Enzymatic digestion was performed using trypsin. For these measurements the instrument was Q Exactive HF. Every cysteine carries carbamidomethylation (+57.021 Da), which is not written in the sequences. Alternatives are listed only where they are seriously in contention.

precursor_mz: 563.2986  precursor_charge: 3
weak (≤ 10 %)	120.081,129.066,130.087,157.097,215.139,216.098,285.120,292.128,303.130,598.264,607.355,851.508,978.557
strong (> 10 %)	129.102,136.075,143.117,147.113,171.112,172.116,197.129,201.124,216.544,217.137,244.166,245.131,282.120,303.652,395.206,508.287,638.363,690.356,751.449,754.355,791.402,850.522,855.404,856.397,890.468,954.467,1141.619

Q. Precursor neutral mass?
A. 1686.874 Da, calculated as (m/z − 1.00728) × 3.

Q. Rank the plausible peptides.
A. MLSSQYQVISGHLPK
Conf.: 99%
Could also be: none

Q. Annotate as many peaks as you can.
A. [(129.102, "y1-H2O"), (130.087, "y1-NH3"), (136.075, "immonium Y"), (147.113, "y1"), (217.137, "a2"), (244.166, "y2"), (245.131, "b2"), (282.120, "internal SGH"), (285.120, "internal SSQ-H2O"), (303.130, "internal SSQ"), (395.206, "internal ISGH"), (638.363, "y6"), (751.449, "y7"), (850.522, "y8"), (978.557, "y9"), (1141.619, "y10")]

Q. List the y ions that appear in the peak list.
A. y1, y2, y6, y7, y8, y9 and y10.

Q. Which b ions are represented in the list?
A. b2.